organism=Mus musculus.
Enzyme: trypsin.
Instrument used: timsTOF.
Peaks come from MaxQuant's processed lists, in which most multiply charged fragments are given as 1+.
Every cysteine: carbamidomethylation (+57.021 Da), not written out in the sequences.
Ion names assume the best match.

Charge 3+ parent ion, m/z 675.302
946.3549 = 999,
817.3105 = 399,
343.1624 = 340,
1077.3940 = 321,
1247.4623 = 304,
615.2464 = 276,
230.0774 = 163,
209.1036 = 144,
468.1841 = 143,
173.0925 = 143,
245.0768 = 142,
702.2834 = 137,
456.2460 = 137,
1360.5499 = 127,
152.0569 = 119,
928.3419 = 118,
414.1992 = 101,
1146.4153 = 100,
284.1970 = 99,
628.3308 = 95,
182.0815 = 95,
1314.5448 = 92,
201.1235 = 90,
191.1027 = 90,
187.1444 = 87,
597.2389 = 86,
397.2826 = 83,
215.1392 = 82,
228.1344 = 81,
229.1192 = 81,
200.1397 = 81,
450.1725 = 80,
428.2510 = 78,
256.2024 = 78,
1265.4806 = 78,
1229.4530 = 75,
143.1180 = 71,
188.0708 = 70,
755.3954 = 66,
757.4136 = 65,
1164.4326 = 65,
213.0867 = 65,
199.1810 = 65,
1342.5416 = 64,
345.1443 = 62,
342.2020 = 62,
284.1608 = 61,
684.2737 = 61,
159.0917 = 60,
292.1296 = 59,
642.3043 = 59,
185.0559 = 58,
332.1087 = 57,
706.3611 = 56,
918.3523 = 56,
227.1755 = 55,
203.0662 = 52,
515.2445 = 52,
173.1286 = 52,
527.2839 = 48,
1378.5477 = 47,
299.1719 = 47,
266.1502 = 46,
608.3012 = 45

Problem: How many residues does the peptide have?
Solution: Length: 19 residues.

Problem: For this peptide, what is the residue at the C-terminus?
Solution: T, threonine.

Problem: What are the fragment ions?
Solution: y2 = 191.1027, b2 = 209.1036, b5 = 468.1841, b6 = 615.2464, b7 = 702.2834, b8 = 817.3105, b9 = 946.3549, b10 = 1077.3940, b11 = 1164.4326, b12 = 1265.4806, b13 = 1378.5477, y2-H2O = 173.0925, y5-H2O = 515.2445, y6-H2O = 628.3308, b5-H2O = 450.1725, b6-H2O = 597.2389, b7-H2O = 684.2737, b9-H2O = 928.3419, b11-H2O = 1146.4153, b12-H2O = 1247.4623, b13-H2O = 1360.5499, int(SD-H2O) = 185.0559, int(TI-CO) = 187.1444, int(IL-CO) = 199.1810, int(NL-CO) = 200.1397, int(LD-CO) = 201.1235, int(SD) = 203.0662, int(TI) = 215.1392, int(IL) = 227.1755, int(NL) = 228.1344, int(LD) = 229.1192, int(DN) = 230.0774, int(DE) = 245.0768, int(GSF) = 292.1296, int(NLA) = 299.1719, int(SDE) = 332.1087, int(ILD) = 342.2020, int(LDN) = 343.1624, int(DNLA) = 414.1992, int(ILDN) = 456.2460

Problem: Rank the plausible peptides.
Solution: HADGSFSDEMSTILDNLAT
P(correct): 99%